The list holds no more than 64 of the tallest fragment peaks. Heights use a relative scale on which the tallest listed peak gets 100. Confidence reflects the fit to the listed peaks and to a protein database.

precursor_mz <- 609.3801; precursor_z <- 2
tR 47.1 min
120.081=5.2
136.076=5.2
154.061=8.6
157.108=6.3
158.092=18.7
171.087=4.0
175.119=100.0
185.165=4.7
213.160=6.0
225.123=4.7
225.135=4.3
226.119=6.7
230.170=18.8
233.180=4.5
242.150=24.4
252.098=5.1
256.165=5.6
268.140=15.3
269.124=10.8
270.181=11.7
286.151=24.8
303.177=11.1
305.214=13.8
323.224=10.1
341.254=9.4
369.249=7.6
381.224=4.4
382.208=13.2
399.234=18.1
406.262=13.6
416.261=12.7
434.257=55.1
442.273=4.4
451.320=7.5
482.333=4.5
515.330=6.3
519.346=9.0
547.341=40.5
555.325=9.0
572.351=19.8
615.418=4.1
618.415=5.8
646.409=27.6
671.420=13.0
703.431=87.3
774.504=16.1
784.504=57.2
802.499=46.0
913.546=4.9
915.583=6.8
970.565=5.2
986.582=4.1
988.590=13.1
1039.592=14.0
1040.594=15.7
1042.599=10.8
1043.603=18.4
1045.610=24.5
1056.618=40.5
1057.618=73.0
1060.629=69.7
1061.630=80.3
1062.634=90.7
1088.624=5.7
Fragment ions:
y1 175.119
y2 303.177
y3 416.261
y4 515.330
y5 572.351
y6 671.420
y7 784.504
b1 434.257
b2 547.341
b3 646.409
b4 703.431
b5 802.499
b6 915.583
y1-18 157.108
y1-17 158.092
y2-17 286.151
y3-17 399.234
y5-17 555.325
a1 406.262
a2 519.346
a3 618.415
a5 774.504
internal LV-28 185.165
internal LV 213.160
internal LQ 242.150
internal VGV 256.165
internal LVG 270.181
internal LVGV 369.249
whole tag 305.214
Peptide call: [TMTpro]-ELVGVLQR
Assignment confidence: 99%
Calculated mass: 1216.7464 Da; Share of listed intensity explained: 52%; Backbone bonds with an ion: 7 of 7; Measured neutral mass: 1216.746 Da; Order not shown by the fragments: none

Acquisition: The biological material was derived from Rattus norvegicus. Peptides were generated by digestion with trypsin. Setup: Orbitrap Fusion, HCD.